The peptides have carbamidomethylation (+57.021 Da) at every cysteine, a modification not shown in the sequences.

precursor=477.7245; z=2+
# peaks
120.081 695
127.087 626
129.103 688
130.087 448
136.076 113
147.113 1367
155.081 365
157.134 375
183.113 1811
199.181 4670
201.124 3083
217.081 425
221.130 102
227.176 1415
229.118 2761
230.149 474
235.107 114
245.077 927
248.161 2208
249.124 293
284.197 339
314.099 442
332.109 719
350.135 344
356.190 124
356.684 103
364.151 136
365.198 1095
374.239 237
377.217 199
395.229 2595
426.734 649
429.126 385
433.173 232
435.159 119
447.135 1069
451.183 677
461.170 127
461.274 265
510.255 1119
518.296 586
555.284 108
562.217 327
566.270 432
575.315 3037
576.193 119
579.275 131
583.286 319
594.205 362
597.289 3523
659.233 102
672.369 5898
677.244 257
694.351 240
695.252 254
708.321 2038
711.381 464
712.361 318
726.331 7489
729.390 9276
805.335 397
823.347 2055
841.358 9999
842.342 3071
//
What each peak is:
120.08  imm. F
129.10  y1-H2O
130.09  y1-NH3
147.11  y1
201.12  a2
217.08  internal ES
221.13  internal FT-CO
229.12  b2
230.15  y2-H2O
245.08  internal DE
248.16  y2
249.12  internal FT
314.10  internal DES-H2O
332.11  internal DES
350.14  internal SDF
364.15  internal DFT
377.22  y3-H2O
395.23  y3
447.14  internal DESD
451.18  internal SDFT
510.26  y4
579.28  y5-H2O
597.29  y5
708.32  y6-H2O
726.33  y6
823.35  y7-H2O
841.36  y7
Top hit: LDESDFTK
How sure: 99%
Explained intensity: 54%; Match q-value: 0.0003; From protein: Acyl-CoA synthetase family member 3, mitochondrial (LOC113494291, A0A7E5VJJ2); Measured neutral mass: 953.434 Da

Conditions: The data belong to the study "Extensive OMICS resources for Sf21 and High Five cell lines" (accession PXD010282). Species listed for the study: Spodoptera frugiperda and Trichoplusia ni. Sample details: strain: High Five; material: cells; extract: tryptic peptides, high pH reversed-phase prefractionated; method: MaxQuant Andromeda peak list, HCD FTMS. The protease used was trypsin. Processing: isotope clusters collapsed and converted to charge 1; other peaks left as measured.